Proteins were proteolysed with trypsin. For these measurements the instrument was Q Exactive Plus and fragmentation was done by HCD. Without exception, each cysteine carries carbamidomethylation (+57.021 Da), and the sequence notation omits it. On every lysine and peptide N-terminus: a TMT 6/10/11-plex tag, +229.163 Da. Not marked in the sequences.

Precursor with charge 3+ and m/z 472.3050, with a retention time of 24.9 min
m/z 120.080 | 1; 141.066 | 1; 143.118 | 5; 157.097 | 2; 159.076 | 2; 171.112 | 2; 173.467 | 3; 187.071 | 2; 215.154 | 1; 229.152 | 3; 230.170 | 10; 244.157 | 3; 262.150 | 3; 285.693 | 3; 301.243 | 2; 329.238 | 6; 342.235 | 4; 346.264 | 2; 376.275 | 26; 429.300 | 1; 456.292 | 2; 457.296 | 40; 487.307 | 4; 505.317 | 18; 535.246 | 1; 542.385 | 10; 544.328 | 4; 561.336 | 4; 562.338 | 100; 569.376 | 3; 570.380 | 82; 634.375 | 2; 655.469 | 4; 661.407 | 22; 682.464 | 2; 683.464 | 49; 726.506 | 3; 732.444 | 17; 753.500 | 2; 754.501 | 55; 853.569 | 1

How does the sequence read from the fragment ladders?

For the precursor at m/z 472.3050 in charge state 3+, the neutral mass is 1413.893 Da.

We read the y series from the C-terminus, starting from water plus a proton (19.018):
y1 376.275: +357.257 = K(+229.16)
y2 505.317: +129.042 = E
y3 562.338: +57.021 = G
y4 661.407: +99.069 = V
y5 732.444: +71.037 = A
From the last y ion to the whole peptide (MH+): 682.46 = a gap, not read here

b ladder as read from the N-terminus, with a proton (1.007) as the base:
b1 329.238: +328.231 = V with the terminal +229.16
b2 457.296: +128.058 = Q
b3 570.380: +113.084 = L/I
b4 683.464: +113.084 = L/I
b5 754.501: +71.037 = A
b6 853.569: +99.068 = V
MH+ - H2O - last b ion: 543.32 = maybe K(+229.16) + W; order not shown

The matched peptide reads VQLLAVGEK and has a calculated mass of 1413.896 Da. Telling L from I takes more than these masses.

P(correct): 99%
Fragment annotation:
int(AV-CO)	143.118
int(VG)	157.097
int(GE-CO)	159.076
int(AV)	171.112
int(GE)	187.071
cleaved tag	230.170
y2-H2O++	244.157
a1	301.243
b1	329.238
y1	376.275
a2	429.300
b2	457.296
y2-H2O	487.307
y2	505.317
a3	542.385
y3-H2O	544.328
y3	562.338
b3	570.380
a4	655.469
y4	661.407
b4	683.464
a5	726.506
y5	732.444
b5	754.501
b6	853.569